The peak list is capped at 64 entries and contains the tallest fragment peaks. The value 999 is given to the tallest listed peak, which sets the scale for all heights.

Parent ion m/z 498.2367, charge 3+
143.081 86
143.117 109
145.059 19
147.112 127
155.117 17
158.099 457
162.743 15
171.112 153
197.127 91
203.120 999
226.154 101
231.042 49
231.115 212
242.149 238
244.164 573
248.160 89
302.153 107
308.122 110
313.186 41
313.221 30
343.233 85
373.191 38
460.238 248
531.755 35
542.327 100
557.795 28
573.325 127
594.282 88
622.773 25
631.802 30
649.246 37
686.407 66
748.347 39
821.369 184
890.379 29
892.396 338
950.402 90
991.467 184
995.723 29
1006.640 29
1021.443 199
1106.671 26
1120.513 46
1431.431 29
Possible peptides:
- MVAAVAC(gsh)AQVPK 0.90
Elemental formula: C61H105N17O20S3 | Calculated monoisotopic mass: 1491.6884 Da | Source protein: Methylcrotonoyl-CoA carboxylase beta chain, mitochondrial (MCCC2, Q9HCC0) | Residues: 425-436 | Protein's organism: Homo sapiens | Measured neutral mass: 1491.688 Da | Order taken from the database: M1-V2, A8-Q9
Ion assignments: int. AA 143.08, int. VA-CO 143.12, y1 147.11, int. VA 171.11, int. VP 197.13, a2 203.12, y2-H2O 226.15, b2 231.12, int. VAA 242.15, y2 244.16, b3 302.15, int. AAVA 313.19, y3 343.23, b4 373.19, y5 542.33, y10²⁺ 631.80, y6 950.40, y7 1021.44, y8 1120.51

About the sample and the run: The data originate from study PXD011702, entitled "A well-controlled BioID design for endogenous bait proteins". Species of origin: Homo sapiens. Sample conditions: strain: HCT116; material: cells; treatment: doxorubicin and biotin; dose: doxorubicin 1 µM; biotin 50 µM; time: 24 h; medium: McCoy's 5A with dialyzed FBS; extract: streptavidin enrichment of biotinylated proteins. Protein digestion was performed with trypsin. Instrument for these spectra: Q Exactive. Fragments with a clear isotope pattern were recalculated as singly charged ions.